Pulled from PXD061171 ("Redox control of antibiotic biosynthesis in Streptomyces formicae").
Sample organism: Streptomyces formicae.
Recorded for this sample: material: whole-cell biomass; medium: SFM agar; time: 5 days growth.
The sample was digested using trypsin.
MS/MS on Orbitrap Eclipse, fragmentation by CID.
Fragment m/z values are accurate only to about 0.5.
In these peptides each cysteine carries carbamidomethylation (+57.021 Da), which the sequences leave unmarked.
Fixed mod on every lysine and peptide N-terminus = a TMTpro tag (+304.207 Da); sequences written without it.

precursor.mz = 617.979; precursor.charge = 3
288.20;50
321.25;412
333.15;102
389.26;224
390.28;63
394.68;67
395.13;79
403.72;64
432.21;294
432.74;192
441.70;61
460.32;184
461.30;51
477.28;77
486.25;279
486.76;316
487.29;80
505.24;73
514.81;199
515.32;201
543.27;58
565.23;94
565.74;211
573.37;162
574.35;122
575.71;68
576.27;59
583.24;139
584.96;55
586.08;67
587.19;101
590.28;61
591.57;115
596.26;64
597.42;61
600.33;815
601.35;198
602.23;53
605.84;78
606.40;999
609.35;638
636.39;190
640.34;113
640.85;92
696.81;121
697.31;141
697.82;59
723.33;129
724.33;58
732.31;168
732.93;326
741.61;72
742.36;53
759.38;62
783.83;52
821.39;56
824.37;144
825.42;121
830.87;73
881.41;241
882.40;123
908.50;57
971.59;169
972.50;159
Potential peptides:
#1 DSESTGPDGELATLR | confident
Chemical formula: C70[13C]7H127N19[15N]2O31
Intensity explained: 31%
Cleavages seen: 9 of 14
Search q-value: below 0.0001
Precursor neutral mass: 1850.915 Da
Order taken from the database: D1-E3, P7-D8, G9-E10, L14-R15
Matched peaks: [(288.20, "y2"), (389.26, "y3"), (390.28, "y3 13C"), (460.32, "y4"), (461.30, "y4 13C"), (477.28, "y9-H2O++"), (486.76, "y9++"), (514.81, "y10++"), (565.74, "y11++"), (573.37, "y5"), (636.39, "b3"), (640.34, "b10++"), (697.31, "b11++"), (723.33, "b4"), (724.33, "b4 13C"), (732.31, "b12++"), (759.38, "y7"), (824.37, "b5"), (881.41, "b6"), (882.40, "b6 13C"), (971.59, "y9")]